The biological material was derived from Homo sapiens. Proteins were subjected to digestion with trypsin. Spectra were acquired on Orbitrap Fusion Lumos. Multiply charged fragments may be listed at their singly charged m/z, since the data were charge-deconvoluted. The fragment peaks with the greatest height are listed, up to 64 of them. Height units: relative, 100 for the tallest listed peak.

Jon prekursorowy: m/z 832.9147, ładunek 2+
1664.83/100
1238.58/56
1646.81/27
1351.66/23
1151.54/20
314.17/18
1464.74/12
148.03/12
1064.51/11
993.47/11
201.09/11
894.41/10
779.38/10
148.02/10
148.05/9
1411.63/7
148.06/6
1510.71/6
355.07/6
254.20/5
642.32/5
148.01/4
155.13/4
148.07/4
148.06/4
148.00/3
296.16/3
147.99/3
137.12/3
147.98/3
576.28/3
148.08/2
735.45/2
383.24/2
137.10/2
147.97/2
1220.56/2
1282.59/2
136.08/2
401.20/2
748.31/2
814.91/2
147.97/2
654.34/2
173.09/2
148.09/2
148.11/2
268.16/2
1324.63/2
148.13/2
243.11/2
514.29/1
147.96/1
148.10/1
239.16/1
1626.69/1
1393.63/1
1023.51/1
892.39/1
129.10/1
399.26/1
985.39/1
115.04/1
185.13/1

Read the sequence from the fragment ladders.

The 2+ precursor at m/z 832.9147 corresponds to a neutral mass of 1663.815 Da.

Reading from the C-terminal end, the y series starts at water plus a proton (19.018):
y1 155.13: +136.11 = K(+8.01)
y2 254.20: +99.07 = V
y3 383.24: +129.04 = E
y(n) 642.32: +259.08 = a mass that would fit M + Q
y(n) 779.38: +137.06 = H
y(n) 894.41: +115.03 = D
y(n) 993.47: +99.06 = V
y(n) 1064.51: +71.04 = A
y(n) 1151.54: +87.03 = S
y(n) 1238.58: +87.04 = S
y(n) 1351.66: +113.08 = L/I
y(n) 1464.74: +113.08 = L/I
From the last y ion to the intact peptide (MH+): 200.08 = a mass that would fit A + E

b ladder from the N-terminus, baseline proton = 1.007:
b2 201.09: +200.08 = a mass that would fit A + E
b3 314.17: +113.08 = L/I
b5 514.29: +200.12 = a mass that would fit L/I + S, or T + V
b(n) 1023.51: +509.22 = an open gap
b(n) 1282.59: +259.08 = a mass that would fit M + Q
b(n) 1411.63: +129.04 = E
b(n) 1510.71: +99.08 = V
What remains between the final b ion and the whole peptide (MH+, less water)? 136.10 = K(+8.01)

What the steps support is (200.08 Da)LLSSAVDH(259.08 Da)EVK[+8.0142]; they leave the rest open. L = Leu or Ile.

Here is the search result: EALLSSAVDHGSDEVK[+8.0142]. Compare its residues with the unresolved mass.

200.08: EA, 200.080 by calculation
259.08: GSD, 259.080 by calculation
Whole peptide: calculated 1663.814 Da, measured 1663.815.

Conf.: near certain, 99%
Interpreted peaks: y1-H2O at 137.12, y1 at 155.13, a2 at 173.09, int(AL) at 185.13, b2 at 201.09, y2 at 254.20, b3-H2O at 296.16, b3 at 314.17, y3 at 383.24, b5 at 514.29, y11++ at 576.28, y6 at 642.32, b7-H2O at 654.34, y7 at 779.38, y8 at 894.41, y9 at 993.47, b10 at 1023.51, y10 at 1064.51, y11 at 1151.54, y12-H2O at 1220.56, y12 at 1238.58, b13 at 1282.59, y13 at 1351.66, b14-H2O at 1393.63, b14 at 1411.63, y14 at 1464.74, b15 at 1510.71, precursor at 1664.83